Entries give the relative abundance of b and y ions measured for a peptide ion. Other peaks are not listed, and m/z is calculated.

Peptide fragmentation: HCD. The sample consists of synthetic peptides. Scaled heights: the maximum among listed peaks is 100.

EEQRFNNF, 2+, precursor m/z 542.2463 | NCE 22
166.086 = 100 "y1"
259.092 = 43 "b2"
280.129 = 84 "y2"
387.151 = 8 "b3"
394.172 = 31 "y3"
413.204 = 6 "y6++"
459.707 = 74 "b7++"
477.725 = 7 "y7++"
541.241 = 12 "y4"
543.252 = 25 "b4"
690.321 = 30 "b5"
697.342 = 34 "y5"
804.363 = 82 "b6"
825.400 = 75 "y6"
918.406 = 47 "b7"

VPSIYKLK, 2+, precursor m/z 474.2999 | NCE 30
147.113 = 9 "y1"
197.128 = 9 "b2"
260.197 = 5 "y2"
284.160 = 3 "b3"
332.723 = 1 "y5++"
376.239 = 2 "y6++"
388.292 = 5 "y3"
397.245 = 1 "b4"
424.766 = 100 "y7++"
551.355 = 12 "y4"
664.439 = 10 "y5"
688.403 = 1 "b6"
751.471 = 33 "y6"
801.487 = 1 "b7"
848.524 = 14 "y7"

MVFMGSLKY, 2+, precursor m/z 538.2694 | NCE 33
182.081 = 11 "y1"
231.116 = 58 "b2"
310.176 = 32 "y2"
378.185 = 17 "b3"
423.260 = 6 "y3"
510.292 = 5 "y4"
567.314 = 40 "y5"
653.279 = 1 "b6"
698.354 = 32 "y6"
845.423 = 100 "y7"
944.491 = 18 "y8"

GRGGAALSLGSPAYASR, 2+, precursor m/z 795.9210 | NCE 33
175.119 = 68 "y1"
214.130 = 38 "b2"
262.151 = 7 "y2"
271.151 = 7 "b3"
333.188 = 15 "y3"
399.210 = 7 "b5"
464.254 = 6 "b11++"
548.299 = 8 "b13++"
583.331 = 16 "b7"
664.341 = 37 "y6"
665.349 = 15 "b15++"
670.363 = 14 "b8"
751.373 = 15 "y7"
783.447 = 15 "b9"
808.395 = 63 "y8"
840.469 = 9 "b10"
921.479 = 45 "y9"
927.501 = 63 "b11"
1008.511 = 100 "y10"
1095.591 = 30 "b13"
1121.595 = 48 "y11"
1192.632 = 25 "y12"
1258.654 = 15 "b14"
1320.691 = 7 "y14"
1329.691 = 16 "b15"
1377.712 = 53 "y15"
1416.723 = 16 "b16"

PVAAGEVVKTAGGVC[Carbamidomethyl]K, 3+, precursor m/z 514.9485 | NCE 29
147.113 = 9 "y1"
197.128 = 25 "b2"
268.166 = 8 "b3"
307.143 = 9 "y2"
339.203 = 4 "b4"
406.212 = 1 "y3"
410.721 = 7 "y8++"
460.255 = 3 "y9++"
463.233 = 2 "y4"
476.777 = 2 "b10++"
509.789 = 3 "y10++"
512.295 = 1 "b11++"
520.255 = 8 "y5"
525.267 = 6 "b6"
591.292 = 9 "y6"
602.821 = 10 "y12++"
624.335 = 11 "b7"
638.340 = 15 "y13++"
673.858 = 100 "y14++"
692.340 = 16 "y7"
723.393 = 36 "y15++"
723.404 = 36 "b8"
820.435 = 10 "y8"
919.503 = 5 "y9"

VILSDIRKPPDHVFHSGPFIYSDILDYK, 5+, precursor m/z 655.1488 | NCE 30
147.113 = 24 "y1"
213.160 = 59 "b2"
310.176 = 72 "y2"
326.189 = 6 "y5++"
326.244 = 5 "b3"
425.203 = 35 "y3"
427.219 = 8 "y7++"
508.750 = 12 "y8++"
528.303 = 4 "b5"
538.287 = 56 "y4"
617.861 = 20 "b11++"
633.679 = 21 "b17+++"
651.371 = 42 "y5"
666.030 = 19 "b18+++"
686.391 = 8 "b12++"
687.353 = 10 "y11++"
715.053 = 100 "b19+++"
752.748 = 36 "b20+++"
766.398 = 62 "y6"
807.102 = 6 "b21+++"
853.430 = 92 "y7"
874.455 = 19 "b23+++"
877.989 = 14 "b15++"
950.015 = 12 "b17++"
1016.494 = 51 "y8"
1019.507 = 7 "y17++"
1072.076 = 8 "b19++"

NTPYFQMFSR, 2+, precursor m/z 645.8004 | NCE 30
175.119 = 10 "y1"
216.098 = 21 "b2"
262.151 = 6 "y2"
408.197 = 3 "y6++"
409.219 = 9 "y3"
538.255 = 76 "y8++"
540.260 = 12 "y4"
588.779 = 3 "y9++"
668.318 = 24 "y5"
815.387 = 56 "y6"
978.450 = 37 "y7"
1075.503 = 100 "y8"

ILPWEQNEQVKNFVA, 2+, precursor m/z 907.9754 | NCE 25
189.123 = 2 "y2"
227.175 = 7 "b2"
324.228 = 1 "b3"
336.192 = 1 "y3"
450.235 = 1 "y4"
578.330 = 11 "y5"
639.350 = 2 "b5"
677.398 = 2 "y6"
683.362 = 1 "b11++"
740.383 = 3 "b12++"
767.409 = 1 "b6"
794.891 = 100 "y13++"
813.917 = 12 "b13++"
851.433 = 4 "y14++"
863.452 = 7 "b14++"
934.499 = 1 "y8"
1010.494 = 1 "b8"
1048.542 = 2 "y9"
1138.553 = 2 "b9"
1176.601 = 3 "y10"
1237.621 = 5 "b10"
1305.643 = 4 "y11"
1491.723 = 1 "y12"
1588.775 = 4 "y13"

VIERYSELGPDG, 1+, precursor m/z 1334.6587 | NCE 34
213.160 = 9 "b2"
288.119 = 10 "y3"
342.202 = 3 "b3"
345.140 = 10 "y4"
458.225 = 4 "y5"
498.303 = 19 "b4"
661.367 = 3 "b5"
748.399 = 3 "b6"
877.441 = 33 "b7"
990.525 = 7 "b8"
993.464 = 21 "y9"
1047.547 = 7 "b9"
1122.506 = 2 "y10"
1259.627 = 100 "b11"

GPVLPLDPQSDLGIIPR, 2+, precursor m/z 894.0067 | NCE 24
155.081 = 11 "b2"
175.119 = 7 "y1"
254.150 = 77 "b3"
272.172 = 32 "y2"
367.234 = 76 "b4"
385.256 = 20 "y3"
464.287 = 6 "b5"
548.311 = 5 "y10++"
555.361 = 7 "y5"
577.371 = 9 "b6"
668.445 = 8 "y6"
692.398 = 31 "b7"
710.893 = 100 "y13++"
767.435 = 38 "y14++"
870.504 = 5 "y8"
1095.616 = 57 "y10"
1210.643 = 15 "y11"
1323.727 = 7 "y12"
1402.758 = 7 "b14"
1420.779 = 73 "y13"

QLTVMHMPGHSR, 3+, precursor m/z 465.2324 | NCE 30
175.119 = 10 "y1"
200.109 = 3 "y3++"
242.150 = 3 "b2"
262.151 = 4 "y2"
277.146 = 18 "y5++"
342.666 = 4 "y6++"
399.210 = 5 "y3"
411.195 = 14 "y7++"
456.231 = 7 "y4"
476.716 = 20 "y8++"
526.250 = 9 "y9++"
553.284 = 100 "y5"
576.774 = 10 "y10++"
633.316 = 1 "y11++"
684.325 = 25 "y6"
821.384 = 9 "y7"
952.424 = 4 "y8"

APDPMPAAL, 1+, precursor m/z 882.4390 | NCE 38
132.102 = 6 "y1"
169.097 = 100 "b2"
203.139 = 9 "y2"
274.176 = 10 "y3"
284.124 = 54 "b3"
371.229 = 59 "y4"
381.177 = 41 "b4"
502.269 = 9 "y5"
512.217 = 13 "b5"

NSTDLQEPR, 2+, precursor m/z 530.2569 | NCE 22
175.119 = 1 "y1"
202.082 = 62 "b2"
272.172 = 43 "y2"
303.130 = 7 "b3"
321.682 = 2 "y5++"
379.196 = 2 "y6++"
401.214 = 36 "y3"
418.157 = 15 "b4"
429.719 = 15 "y7++"
473.235 = 23 "y8++"
529.273 = 52 "y4"
531.241 = 11 "b5"
642.357 = 29 "y5"
659.299 = 8 "b6"
757.384 = 71 "y6"
788.342 = 10 "b7"
858.432 = 100 "y7"
945.464 = 7 "y8"

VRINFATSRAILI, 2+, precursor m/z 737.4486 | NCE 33
132.102 = 10 "y1"
245.186 = 56 "y2"
256.177 = 39 "b2"
369.261 = 9 "b3"
483.304 = 12 "b4"
523.299 = 67 "b9++"
558.817 = 22 "b10++"
615.359 = 39 "b11++"
630.372 = 11 "b5"
671.901 = 93 "b12++"
687.914 = 8 "y12++"
701.409 = 28 "b6"
773.488 = 18 "y7"
802.457 = 17 "b7"
844.525 = 42 "y8"
991.594 = 30 "y9"
1105.636 = 66 "y10"
1218.720 = 100 "y11"